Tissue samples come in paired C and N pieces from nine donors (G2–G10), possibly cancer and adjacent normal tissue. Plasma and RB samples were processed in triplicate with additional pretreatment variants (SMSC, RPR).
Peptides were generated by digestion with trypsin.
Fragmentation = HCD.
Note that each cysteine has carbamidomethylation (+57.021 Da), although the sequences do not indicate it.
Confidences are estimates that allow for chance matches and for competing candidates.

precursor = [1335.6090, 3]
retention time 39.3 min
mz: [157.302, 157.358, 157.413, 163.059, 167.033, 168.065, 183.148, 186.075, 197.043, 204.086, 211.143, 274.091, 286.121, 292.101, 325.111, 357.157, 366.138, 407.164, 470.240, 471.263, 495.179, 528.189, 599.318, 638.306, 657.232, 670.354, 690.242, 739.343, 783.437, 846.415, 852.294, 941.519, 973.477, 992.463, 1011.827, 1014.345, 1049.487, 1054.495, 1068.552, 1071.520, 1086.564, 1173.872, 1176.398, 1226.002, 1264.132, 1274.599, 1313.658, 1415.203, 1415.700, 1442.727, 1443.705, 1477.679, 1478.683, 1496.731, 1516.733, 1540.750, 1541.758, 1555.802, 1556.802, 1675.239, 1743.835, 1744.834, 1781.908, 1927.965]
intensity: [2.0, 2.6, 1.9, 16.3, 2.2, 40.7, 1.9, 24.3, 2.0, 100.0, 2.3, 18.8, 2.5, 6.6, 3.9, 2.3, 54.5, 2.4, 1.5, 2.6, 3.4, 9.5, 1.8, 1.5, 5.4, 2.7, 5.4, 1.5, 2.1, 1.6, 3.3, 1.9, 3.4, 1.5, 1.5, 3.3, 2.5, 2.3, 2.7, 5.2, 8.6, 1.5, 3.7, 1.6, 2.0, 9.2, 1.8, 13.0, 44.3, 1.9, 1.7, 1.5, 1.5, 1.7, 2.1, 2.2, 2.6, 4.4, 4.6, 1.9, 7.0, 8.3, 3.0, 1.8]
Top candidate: MATPLLM(+15.99)QALPMGALPQGPMQNATK with an N-glycan of about 1378 Da, composition not settled 90%
Measured neutral mass: 4003.805 Da
Labelled peaks: 204.086 (ox HexNAc), 366.138 (ox HexHexNAc), 168.065 (ox HexNAc-2H2O), 186.075 (ox HexNAc-H2O), 1415.203 (Y1^2+), 528.189 (ox Hex2HexNAc), 1086.564 (b10), 1071.520 (y10), 1556.802 (b15 M+1), 1555.802 (b15), 973.477 (b9), 670.354 (int PLLM(+15.99)QA), 1068.552 (b10-H2O), 471.263 (int PLLM(+15.99)), 1541.758 (y15 M+1), 286.121 (b3-H2O), 357.157 (int PMQ), 1054.495 (y10-NH3), 211.143 (int PL), 1540.750 (y15), 1516.733 (Y2^2+), 183.148 (int PL-CO), 1442.727 (b14), 599.318 (int PLLM(+15.99)Q), 1313.658 (Y0^2+), 1443.705 (y14), 846.415 (y8), 470.240 (int PMGAL)